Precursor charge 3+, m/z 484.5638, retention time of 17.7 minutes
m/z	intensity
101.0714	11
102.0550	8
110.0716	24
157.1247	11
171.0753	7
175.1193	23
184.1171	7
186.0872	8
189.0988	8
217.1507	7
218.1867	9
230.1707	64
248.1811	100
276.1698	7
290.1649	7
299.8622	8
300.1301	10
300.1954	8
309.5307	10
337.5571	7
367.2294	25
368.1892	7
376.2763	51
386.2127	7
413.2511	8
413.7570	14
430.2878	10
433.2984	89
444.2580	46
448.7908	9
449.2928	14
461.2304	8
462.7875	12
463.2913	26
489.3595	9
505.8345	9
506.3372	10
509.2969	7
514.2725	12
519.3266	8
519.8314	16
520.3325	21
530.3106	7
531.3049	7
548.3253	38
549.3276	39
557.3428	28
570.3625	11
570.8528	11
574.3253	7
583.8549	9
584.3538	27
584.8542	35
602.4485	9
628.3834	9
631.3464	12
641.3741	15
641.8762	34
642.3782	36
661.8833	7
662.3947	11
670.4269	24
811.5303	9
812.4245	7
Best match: [TMT6plex]-AC[Carbamidomethyl]LGC[Carbamidomethyl]M[Oxidation]GAGPGR (0.90)
Mods: a TMT 6/10/11-plex tag on the N-terminus, carbamidomethylation on C2, carbamidomethylation on C5 and oxidation on M6
Chemical formula: C54[13C]4H99N18[15N]O18S3
Precursor error: +0.9 ppm
Protein match: Protein disulfide isomerase Creld1 (Creld1, Q4V7F2)
Protein positions: 277-288
Residues the ladder does not order: A1-C2, C5-M6, G7-A8, G9-G11
Peak annotations:
101.0714	11	?
102.0550	8	?
110.0716	24	?
157.1247	11	?
171.0753	7	?
175.1193	23	y1
184.1171	7	?
186.0872	8	?
189.0988	8	?
217.1507	7	?
218.1867	9	?
230.1707	64	tag ion
248.1811	100	?
276.1698	7	?
290.1649	7	?
299.8622	8	?
300.1301	10	?
300.1954	8	?
309.5307	10	?
337.5571	7	?
367.2294	25	?
368.1892	7	?
376.2763	51	?
386.2127	7	y4
413.2511	8	?
413.7570	14	?
430.2878	10	?
433.2984	89	?
444.2580	46	?
448.7908	9	?
449.2928	14	?
461.2304	8	b2
462.7875	12	?
463.2913	26	?
489.3595	9	?
505.8345	9	?
506.3372	10	?
509.2969	7	?
514.2725	12	y6
519.3266	8	?
519.8314	16	?
520.3325	21	?
530.3106	7	?
531.3049	7	?
548.3253	38	?
549.3276	39	?
557.3428	28	?
570.3625	11	?
570.8528	11	?
574.3253	7	b3
583.8549	9	?
584.3538	27	?
584.8542	35	?
602.4485	9	?
628.3834	9	?
631.3464	12	b4
641.3741	15	?
641.8762	34	?
642.3782	36	?
661.8833	7	?
662.3947	11	?
670.4269	24	?
811.5303	9	?
812.4245	7	?

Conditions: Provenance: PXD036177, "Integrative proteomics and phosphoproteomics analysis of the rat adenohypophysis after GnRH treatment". Biological source: Rattus norvegicus. Experimental condition: material: adenohypophysis; multiplexed conditions: negative control and GnRH (gonadorelin) treated. The protease used was trypsin. Tandem mass spectra were obtained on Q Exactive HF by means of HCD fragmentation.